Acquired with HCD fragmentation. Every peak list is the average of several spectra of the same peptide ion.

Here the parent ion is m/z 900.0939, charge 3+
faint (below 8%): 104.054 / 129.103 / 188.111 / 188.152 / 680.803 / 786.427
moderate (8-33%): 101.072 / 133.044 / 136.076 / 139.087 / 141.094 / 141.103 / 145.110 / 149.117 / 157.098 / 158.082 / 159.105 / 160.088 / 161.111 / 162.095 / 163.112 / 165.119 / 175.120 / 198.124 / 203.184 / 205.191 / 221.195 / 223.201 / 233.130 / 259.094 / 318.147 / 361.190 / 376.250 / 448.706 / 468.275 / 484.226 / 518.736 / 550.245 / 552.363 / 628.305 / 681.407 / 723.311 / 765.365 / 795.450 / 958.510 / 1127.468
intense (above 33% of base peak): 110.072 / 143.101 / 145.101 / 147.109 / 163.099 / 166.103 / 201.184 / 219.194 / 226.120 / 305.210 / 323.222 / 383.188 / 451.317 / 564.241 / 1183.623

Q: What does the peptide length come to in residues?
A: Length: 17 residues.

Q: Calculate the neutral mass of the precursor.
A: Using (m/z − 1.00728) × 3, the mass is 2697.260 Da.

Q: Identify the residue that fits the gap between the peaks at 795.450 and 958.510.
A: The spacing comes out at 163.060. That corresponds to tyrosine (Y), residue mass 163.063.

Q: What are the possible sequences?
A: [iTRAQ8plex]-YC[Carbamidomethyl]HMAC[Carbamidomethyl]PYGAPQYNETK[iTRAQ8plex] - 99%

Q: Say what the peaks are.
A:
| m/z | ion |
|---|---|
| 101.072 | imm(Q) |
| 104.054 | imm(M) |
| 110.072 | imm(H) |
| 133.044 | imm(C(cam)) |
| 136.076 | imm(Y) |
| 226.120 | internal GAP |
| 305.210 | cleaved tag |
| 318.147 | internal PYG |
| 383.188 | b(3)(2+) |
| 448.706 | b(4)(2+) |
| 451.317 | y(1) |
| 468.275 | b(1) |
| 484.226 | b(5)(2+) |
| 552.363 | y(2) |
| 564.241 | b(6)(2+) |
| 628.305 | b(2) |
| 681.407 | y(3) |
| 765.365 | b(3) |
| 795.450 | y(4) |
| 958.510 | y(5) |
| 1127.468 | b(6) |
| 1183.623 | y(7) |

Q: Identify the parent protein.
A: Anaerobic dimethyl sulfoxide reductase chain B (dmsB, P18776), residues 104 to 120.

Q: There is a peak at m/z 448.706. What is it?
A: The peak at m/z 448.706 belongs to b(4)(2+), i.e. the first 4 residues (YCHM), charge 2+.

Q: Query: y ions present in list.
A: y1, y2, y3, y4, y5 and y7.

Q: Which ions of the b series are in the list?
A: b1, b2, b3, b4, b5 and b6.